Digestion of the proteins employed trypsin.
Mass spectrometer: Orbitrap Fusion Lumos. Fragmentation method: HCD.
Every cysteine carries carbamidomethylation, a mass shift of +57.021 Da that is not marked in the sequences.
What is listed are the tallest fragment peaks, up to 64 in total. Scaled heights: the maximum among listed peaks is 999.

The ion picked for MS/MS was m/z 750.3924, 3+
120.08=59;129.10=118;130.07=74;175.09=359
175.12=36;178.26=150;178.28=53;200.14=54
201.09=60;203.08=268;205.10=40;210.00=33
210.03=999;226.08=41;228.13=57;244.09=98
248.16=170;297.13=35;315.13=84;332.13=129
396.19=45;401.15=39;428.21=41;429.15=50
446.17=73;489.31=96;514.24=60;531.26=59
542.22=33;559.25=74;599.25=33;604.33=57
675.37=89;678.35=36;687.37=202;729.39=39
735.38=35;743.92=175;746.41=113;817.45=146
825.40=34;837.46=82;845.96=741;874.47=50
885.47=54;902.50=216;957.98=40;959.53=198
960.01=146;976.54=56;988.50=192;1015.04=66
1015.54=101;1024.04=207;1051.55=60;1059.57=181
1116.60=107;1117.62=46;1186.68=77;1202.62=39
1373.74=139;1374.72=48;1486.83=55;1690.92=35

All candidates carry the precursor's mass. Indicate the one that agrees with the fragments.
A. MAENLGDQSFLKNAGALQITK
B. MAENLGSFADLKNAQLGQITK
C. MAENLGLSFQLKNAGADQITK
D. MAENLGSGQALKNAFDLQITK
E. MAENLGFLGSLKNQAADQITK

E: MAENLGFLGSLKNQAADQITK. Totals of matched b and y ions: 13 for A, 13 for B, 15 for C, 13 for D and 23 for E.

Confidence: 0.99
Fragment matches:
y16^2	845.96
a2	175.09
b2	203.08
y17^2	902.50
y19^2	1024.04
y13^2	687.37
y18^2	959.53
y9	988.50
y20^2	1059.57
y14^2	743.92
y2	248.16
y15^2	817.45
y13	1373.74
b3	332.13
y1-18	129.10
y7	746.41
y10	1116.60
y19-17^2	1015.54
EN internal	244.09
y4	489.31
y6	675.37
AEN internal	315.13
y16-17^2	837.46
b5	559.25
b4	446.17
y19-18^2	1015.04
AE internal	201.09
Imm-F	120.08
a5	531.26
y5	604.33
NL internal	228.13
y14	1486.83
NL-28 internal	200.14
b4-17	429.15
y8	874.47
AENL internal	428.21
EN-18 internal	226.08
GF internal	205.10
y7-17	729.39
y16	1690.92
b5-17	542.22
b6-17	599.25